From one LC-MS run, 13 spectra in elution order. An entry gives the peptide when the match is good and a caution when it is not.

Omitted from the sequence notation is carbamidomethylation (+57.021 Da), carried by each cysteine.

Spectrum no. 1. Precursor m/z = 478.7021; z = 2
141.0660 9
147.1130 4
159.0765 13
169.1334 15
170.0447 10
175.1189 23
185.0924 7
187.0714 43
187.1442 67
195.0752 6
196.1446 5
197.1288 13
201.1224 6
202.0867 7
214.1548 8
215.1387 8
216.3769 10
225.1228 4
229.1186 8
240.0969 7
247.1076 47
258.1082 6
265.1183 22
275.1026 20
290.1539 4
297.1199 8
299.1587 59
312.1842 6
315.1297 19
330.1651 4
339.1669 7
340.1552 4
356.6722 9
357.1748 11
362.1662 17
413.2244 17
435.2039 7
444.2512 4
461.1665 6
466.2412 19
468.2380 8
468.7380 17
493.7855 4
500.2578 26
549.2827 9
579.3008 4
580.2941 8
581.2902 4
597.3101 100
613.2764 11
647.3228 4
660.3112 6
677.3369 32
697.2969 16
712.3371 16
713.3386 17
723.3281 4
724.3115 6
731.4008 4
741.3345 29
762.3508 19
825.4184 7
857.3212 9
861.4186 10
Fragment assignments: 147.1130: y_1 +K | 435.2039: y_4 +CGA | 697.2969: y_6 +FD | 857.3212: y_7 +C | 201.1224: y_2-NH3
Call: VCFDCGAK
Estimated probability: 90%
Share of listed intensity explained: 5% | Cleavages seen: 4 of 7 | Species: Bos taurus

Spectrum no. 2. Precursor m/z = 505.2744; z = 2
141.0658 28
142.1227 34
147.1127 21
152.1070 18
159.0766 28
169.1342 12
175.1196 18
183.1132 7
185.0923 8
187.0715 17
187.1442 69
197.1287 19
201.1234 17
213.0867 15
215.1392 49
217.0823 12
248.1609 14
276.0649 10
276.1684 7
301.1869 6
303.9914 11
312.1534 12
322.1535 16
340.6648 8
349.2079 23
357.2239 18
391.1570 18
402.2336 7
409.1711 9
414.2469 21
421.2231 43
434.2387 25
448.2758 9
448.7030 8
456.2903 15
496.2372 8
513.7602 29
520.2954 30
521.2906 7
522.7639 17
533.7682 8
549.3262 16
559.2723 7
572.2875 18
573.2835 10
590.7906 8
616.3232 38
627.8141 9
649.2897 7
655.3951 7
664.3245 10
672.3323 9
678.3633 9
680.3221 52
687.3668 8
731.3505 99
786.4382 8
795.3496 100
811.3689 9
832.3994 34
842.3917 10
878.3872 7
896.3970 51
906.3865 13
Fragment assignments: 175.1196: y_1 +R | 414.2469: y_4 +PAA | 655.3951: y_6 +LQ | 434.2387: y_8²⁺ +PD
Call: AAPDLQPAAR
Estimated probability: 90%
Share of listed intensity explained: 5% | Cleavages seen: 4 of 9 | Species: Bos taurus
Likely co-fragmented peptide: ENEVEEVKEEGPK (3+, m/z 505.92): 147.1127: y_1 | 301.1869: y_3 | 559.2723: y_5 | 687.3668: y_6 | 786.4382: y_7

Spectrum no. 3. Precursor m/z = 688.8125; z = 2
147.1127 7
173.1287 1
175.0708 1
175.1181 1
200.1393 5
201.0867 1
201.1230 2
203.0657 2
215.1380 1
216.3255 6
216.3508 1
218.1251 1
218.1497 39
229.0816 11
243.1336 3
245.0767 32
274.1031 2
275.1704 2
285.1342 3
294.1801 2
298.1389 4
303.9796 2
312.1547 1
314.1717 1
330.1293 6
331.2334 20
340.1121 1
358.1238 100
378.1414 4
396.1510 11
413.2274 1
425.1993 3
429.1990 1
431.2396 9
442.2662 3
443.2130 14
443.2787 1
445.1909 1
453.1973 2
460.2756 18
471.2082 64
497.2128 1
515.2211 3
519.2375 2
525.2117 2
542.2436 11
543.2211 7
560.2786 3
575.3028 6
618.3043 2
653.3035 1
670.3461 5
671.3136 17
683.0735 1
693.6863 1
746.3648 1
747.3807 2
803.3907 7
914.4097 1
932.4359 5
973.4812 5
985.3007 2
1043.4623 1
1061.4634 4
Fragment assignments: 147.1127: y_1 +K | 275.1704: y_3 +AG | 519.2375: y_5 +DE | 618.3043: y_6 +V | 746.3648: y_7 +Q | 803.3907: y_8 +G | 932.4359: y_9 +E | 1061.4634: y_10 +E | 203.0657: b_2 +DS | 445.1909: b_4 +LE | 914.4097: y_9-H2O | 1043.4623: y_10-H2O | 298.1389: b_3-H2O | 175.0708: a_2
Call: DSLEEGQVDEAGK
Estimated probability: 90%
Share of listed intensity explained: 8% | Cleavages seen: 9 of 12 | Species: Bos taurus

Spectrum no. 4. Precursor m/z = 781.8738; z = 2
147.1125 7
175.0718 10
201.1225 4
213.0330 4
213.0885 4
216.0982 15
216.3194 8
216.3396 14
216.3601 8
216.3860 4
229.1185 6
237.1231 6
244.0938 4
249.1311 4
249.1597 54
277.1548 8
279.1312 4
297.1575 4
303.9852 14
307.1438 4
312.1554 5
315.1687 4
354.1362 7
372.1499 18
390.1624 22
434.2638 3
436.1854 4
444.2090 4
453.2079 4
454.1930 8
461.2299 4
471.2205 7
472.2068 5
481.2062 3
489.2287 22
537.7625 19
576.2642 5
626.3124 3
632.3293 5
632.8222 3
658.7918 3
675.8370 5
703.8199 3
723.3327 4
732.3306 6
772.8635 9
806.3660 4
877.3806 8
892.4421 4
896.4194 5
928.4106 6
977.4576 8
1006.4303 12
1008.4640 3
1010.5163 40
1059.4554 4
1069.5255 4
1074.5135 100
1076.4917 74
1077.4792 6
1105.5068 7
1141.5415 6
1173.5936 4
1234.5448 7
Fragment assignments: 147.1125: y_1 +K | 977.4576: y_8 | 1074.5135: y_9 +P | 537.7625: y_9²⁺ | 1173.5936: y_10 +V | 175.0718: b_2 +SS | 390.1624: b_4 +SQ | 489.2287: b_5 +V | 1010.5163: y_9-CH4SO | 244.0938: b_3-H2O | 372.1499: b_4-H2O | 471.2205: b_5-H2O | 472.2068: b_5-NH3 | 772.8635: p-H2O²⁺ | 297.1575: internal SQV-H2O | 315.1687: internal SQV
Call: SSSQVPPM[+15.9949]LQETDK
Estimated probability: 90%
Share of listed intensity explained: 42% | Cleavages seen: 5 of 13 | Species: Bos taurus

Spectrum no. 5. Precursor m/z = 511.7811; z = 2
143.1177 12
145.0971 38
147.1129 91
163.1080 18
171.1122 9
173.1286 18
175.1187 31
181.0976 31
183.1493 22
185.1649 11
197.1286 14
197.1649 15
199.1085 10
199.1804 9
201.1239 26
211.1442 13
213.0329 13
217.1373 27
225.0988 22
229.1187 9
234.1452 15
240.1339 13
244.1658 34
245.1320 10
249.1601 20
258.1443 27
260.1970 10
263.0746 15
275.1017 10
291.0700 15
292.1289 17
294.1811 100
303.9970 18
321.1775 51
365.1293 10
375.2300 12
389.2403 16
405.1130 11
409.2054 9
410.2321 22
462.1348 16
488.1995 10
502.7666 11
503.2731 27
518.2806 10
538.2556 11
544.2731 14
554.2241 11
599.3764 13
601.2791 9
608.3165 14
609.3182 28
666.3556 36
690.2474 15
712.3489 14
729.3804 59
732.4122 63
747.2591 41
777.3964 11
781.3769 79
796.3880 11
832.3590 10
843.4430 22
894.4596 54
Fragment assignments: 147.1129: y_1 +K | 294.1811: y_2 +F | 409.2054: y_3 +D | 666.3556: y_5 +EK | 229.1187: b_2 +DI | 729.3804: b_6 | 712.3489: b_6-NH3 | 201.1239: a_2 | 503.2731: p-NH3²⁺
Call: DIKEKDFK
Estimated probability: 75%
Other contenders: KIYDDQLK [10%]; another sequence or form [15%]
More than one sequence is compatible with the scan.

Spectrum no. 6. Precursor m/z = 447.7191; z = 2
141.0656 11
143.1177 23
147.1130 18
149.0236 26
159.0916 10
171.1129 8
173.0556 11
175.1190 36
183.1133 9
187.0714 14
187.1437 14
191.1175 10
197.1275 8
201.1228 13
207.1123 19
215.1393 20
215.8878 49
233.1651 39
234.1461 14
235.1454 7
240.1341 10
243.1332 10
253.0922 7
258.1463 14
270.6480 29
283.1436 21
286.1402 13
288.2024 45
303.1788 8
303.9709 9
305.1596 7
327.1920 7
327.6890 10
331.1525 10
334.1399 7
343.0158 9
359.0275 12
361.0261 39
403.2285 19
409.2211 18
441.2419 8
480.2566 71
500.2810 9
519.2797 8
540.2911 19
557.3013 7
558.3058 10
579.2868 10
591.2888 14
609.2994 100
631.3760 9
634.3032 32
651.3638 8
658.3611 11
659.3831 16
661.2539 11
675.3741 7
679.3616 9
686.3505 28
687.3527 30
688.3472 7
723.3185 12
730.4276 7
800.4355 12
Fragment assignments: 175.1190: y_1 +R | 409.2211: y_3 +SF | 480.2566: y_4 +A | 609.2994: y_5 +E | 173.0556: b_2 +DG | 286.1402: b_3 +L | 305.1596: y_2-NH3 | 591.2888: y_5-H2O | 258.1463: a_3
Call: DGLEASFR
Estimated probability: 99%
Share of listed intensity explained: 25% | Cleavages seen: 5 of 7 | Species: Bos taurus
Likely co-fragmented peptide: RTLEGELHDLR (3+, m/z 446.91): 288.2024: y_2 | 403.2285: y_3 | 500.2810: b_4 | 540.2911: y_4 | 557.3013: b_5 | 686.3505: b_6

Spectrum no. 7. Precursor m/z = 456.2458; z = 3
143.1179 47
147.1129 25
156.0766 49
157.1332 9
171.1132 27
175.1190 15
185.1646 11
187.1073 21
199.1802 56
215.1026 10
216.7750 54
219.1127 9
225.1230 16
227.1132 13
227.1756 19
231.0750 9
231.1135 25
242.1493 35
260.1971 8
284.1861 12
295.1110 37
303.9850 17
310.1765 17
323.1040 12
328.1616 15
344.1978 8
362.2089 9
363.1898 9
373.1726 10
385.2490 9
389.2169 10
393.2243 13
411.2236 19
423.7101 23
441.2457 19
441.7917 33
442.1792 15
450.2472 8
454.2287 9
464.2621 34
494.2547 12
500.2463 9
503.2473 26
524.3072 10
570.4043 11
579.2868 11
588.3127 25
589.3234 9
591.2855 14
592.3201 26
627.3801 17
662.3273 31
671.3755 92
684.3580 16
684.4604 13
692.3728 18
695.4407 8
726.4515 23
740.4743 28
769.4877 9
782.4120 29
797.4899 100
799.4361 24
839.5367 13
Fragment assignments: 175.1190: y_1 +R | 393.2243: y_3 +AF | 464.2621: y_4 +A | 592.3201: y_5 +Q | 591.2855: b_6 | 662.3273: b_7 +A | 450.2472: p-H2O³⁺
Call: IHDPAGALQAAFR
Estimated probability: 90%
Share of listed intensity explained: 10% | Cleavages seen: 6 of 12 | Species: Bos taurus
Likely co-fragmented peptide: LQFLTYK (2+, m/z 456.76): 147.1129: y_1 | 242.1493: b_2 | 310.1765: y_2 | 389.2169: b_3 | 411.2236: y_3 | 524.3072: y_4 | 671.3755: y_5 | 799.4361: y_6

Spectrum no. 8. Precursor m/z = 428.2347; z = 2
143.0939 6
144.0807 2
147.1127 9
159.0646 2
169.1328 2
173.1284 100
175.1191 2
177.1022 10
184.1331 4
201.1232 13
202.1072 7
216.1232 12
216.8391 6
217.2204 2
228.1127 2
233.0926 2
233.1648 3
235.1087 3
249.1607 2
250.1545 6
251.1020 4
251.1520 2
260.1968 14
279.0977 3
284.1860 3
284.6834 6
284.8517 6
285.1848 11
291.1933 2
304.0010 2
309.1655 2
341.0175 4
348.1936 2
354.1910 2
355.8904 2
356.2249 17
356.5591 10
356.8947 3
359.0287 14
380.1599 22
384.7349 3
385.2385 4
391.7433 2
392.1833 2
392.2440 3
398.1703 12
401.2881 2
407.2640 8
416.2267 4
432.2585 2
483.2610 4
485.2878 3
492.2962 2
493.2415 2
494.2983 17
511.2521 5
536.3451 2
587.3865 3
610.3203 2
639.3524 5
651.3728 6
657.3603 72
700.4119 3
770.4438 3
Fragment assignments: 147.1127: y_1 +K | 260.1968: y_2 +L | 536.3451: y_4 +YL | 651.3728: y_5 +D | 177.1022: a_2
Call: GFDYLLK
Estimated probability: 90%
Share of listed intensity explained: 8% | Cleavages seen: 4 of 6 | Species: Bos taurus

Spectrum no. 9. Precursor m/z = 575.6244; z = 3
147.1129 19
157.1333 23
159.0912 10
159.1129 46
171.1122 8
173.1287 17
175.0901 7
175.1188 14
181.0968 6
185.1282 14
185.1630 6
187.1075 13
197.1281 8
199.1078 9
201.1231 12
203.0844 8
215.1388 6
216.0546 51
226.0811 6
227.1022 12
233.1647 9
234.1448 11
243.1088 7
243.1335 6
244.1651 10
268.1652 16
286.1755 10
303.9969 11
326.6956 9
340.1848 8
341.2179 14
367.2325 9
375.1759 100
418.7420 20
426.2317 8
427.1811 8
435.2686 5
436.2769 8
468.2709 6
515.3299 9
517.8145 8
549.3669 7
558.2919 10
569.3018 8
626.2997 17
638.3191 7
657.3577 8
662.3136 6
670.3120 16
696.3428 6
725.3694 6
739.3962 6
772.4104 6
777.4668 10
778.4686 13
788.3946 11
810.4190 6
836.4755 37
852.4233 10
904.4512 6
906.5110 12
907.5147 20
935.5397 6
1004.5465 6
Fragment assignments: 147.1129: y_1 +K | 244.1651: y_2 +P | 341.2179: y_3 +P | 171.1122: y_3²⁺ | 788.3946: y_7 | 426.2317: b_5
Call: GPTGIPGDIESCLSPPK
Estimated probability: 70%
Other contenders: ALTVPELTQQM[+15.9949]FDSK at M+1 [10%]; another sequence or form [20%]
More than one sequence is compatible with the scan.

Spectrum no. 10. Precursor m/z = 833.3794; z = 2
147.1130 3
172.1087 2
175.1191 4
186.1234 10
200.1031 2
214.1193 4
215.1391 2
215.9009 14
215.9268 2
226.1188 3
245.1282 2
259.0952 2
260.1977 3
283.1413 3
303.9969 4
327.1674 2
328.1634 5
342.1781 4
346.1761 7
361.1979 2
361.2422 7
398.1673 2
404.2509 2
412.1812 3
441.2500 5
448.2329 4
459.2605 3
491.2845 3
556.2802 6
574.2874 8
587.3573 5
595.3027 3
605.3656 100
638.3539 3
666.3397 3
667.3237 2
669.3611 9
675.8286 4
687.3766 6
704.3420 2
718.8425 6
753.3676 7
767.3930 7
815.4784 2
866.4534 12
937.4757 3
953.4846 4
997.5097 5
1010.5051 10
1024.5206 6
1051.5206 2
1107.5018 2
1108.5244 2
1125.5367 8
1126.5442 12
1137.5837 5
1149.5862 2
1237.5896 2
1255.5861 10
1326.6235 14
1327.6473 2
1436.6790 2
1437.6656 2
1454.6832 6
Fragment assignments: 175.1191: y_1 +R | 361.1979: y_2 +W | 448.2329: y_3 +S | 595.3027: y_4 +F | 666.3397: y_5 +A | 753.3676: y_6 +S | 866.4534: y_7 +L | 953.4846: y_8 +S | 1010.5051: y_9 +G | 1125.5367: y_10 +D | 675.8286: y_12²⁺ +PQ | 704.3420: y_13²⁺ +G | 259.0952: b_2 +EE | 1108.5244: y_10-NH3 | 667.3237: y_12-NH3²⁺
Call: EEGPQDGSLSAFSWR
Estimated probability: 99%
Share of listed intensity explained: 17% | Cleavages seen: 12 of 14 | Species: Bos taurus

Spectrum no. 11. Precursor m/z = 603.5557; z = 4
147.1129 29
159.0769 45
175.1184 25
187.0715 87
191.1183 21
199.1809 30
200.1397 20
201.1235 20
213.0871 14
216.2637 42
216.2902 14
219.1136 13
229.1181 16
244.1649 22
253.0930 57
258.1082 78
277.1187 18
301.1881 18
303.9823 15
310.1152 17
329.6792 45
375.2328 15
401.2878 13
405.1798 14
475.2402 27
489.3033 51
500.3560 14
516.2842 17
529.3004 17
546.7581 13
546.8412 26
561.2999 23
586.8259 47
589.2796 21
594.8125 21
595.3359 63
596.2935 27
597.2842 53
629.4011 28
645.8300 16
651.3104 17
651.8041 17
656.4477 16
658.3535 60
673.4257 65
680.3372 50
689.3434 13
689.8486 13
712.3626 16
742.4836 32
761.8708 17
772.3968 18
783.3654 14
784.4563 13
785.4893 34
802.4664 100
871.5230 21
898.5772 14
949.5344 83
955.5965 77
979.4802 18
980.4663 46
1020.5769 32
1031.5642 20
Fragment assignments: 175.1184: y_1 +R | 375.2328: y_3 +VT | 561.2999: y_5 +GE | 658.3535: y_6 +P | 329.6792: y_6²⁺ | 772.3968: y_7 +N | 546.7581: b_9²⁺ | 596.2935: b_10²⁺ +V | 645.8300: b_11²⁺ +V | 689.3434: b_12²⁺ +S | 680.3372: b_12-H2O²⁺ | 761.8708: b_13-H2O²⁺ | 689.8486: b_12²⁺ iso1
Call: DSPLEHHLYVVSYVNPGEVTR
Estimated probability: 90%
Share of listed intensity explained: 17% | Cleavages seen: 9 of 20 | Species: Bos taurus
Likely co-fragmented peptide: DAAFEALGTALK (2+, m/z 603.82): 147.1129: y_1 | 187.0715: b_2 | 258.1082: b_3 | 405.1798: b_4 | 489.3033: y_5 | 673.4257: y_7 | 802.4664: y_8 | 949.5344: y_9 | 1020.5769: y_10

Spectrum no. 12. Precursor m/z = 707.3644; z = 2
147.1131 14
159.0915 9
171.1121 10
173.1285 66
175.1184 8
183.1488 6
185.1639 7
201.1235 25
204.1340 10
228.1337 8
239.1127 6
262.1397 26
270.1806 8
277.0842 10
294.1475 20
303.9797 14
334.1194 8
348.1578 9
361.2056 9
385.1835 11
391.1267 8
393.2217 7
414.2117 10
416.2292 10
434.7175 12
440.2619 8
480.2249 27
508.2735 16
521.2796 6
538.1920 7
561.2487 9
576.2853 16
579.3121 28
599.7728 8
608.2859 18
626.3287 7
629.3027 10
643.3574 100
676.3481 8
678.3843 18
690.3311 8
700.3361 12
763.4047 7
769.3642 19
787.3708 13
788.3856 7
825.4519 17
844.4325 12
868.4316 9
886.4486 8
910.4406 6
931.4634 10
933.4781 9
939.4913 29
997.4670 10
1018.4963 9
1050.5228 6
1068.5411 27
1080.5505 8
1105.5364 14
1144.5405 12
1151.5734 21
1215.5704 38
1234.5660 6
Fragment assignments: 175.1184: y_1 +R | 393.2217: y_3 +FA | 521.2796: y_4 +Q | 763.4047: y_6 +EL | 910.4406: y_7 +M[+15.9949] | 997.4670: y_8 +S | 1144.5405: y_9 +F | 171.1121: b_2 +GL | 270.1806: b_3 +V | 933.4781: y_8-CH4SO
Call: GLVFSM[+15.9949]ELQFAR
Estimated probability: 90%
Share of listed intensity explained: 9% | Cleavages seen: 8 of 11
Likely co-fragmented peptide: HTFSGVASVESSSGEAFHVGK (3+, m/z 707.34): 147.1131: y_1 | 204.1340: y_2 | 239.1127: b_2 | 440.2619: y_4 | 629.3027: b_6 | 700.3361: b_7 | 787.3708: b_8 | 844.4325: y_8 | 931.4634: y_9 | 1018.4963: y_10 | 1234.5660: y_12

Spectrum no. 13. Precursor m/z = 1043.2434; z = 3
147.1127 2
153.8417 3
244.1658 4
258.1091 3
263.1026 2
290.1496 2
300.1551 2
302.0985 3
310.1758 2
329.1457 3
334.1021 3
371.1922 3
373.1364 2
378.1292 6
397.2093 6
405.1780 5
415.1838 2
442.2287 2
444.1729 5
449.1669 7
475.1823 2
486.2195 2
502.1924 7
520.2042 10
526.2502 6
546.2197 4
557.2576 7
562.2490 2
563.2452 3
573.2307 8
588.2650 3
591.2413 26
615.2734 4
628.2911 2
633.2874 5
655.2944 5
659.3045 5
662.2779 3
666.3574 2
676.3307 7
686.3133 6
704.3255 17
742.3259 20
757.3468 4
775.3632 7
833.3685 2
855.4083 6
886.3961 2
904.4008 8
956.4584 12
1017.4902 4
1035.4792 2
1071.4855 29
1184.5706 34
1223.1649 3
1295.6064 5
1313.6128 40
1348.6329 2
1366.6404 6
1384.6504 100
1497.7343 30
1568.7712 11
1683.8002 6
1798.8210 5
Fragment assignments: 147.1127: y_1 +K | 244.1658: y_2 +P
Call: SLQELLSTHLLSPWGAEVKVEPVEAVAPK
Estimated probability: 60%
Other contenders: another sequence or form [40%]

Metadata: Material from Bos taurus was analysed. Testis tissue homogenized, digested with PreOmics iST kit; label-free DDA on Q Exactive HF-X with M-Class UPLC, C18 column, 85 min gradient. Recorded for this sample: material: testes parenchyma. Digestion enzyme: trypsin. The spectra were recorded with HCD fragmentation.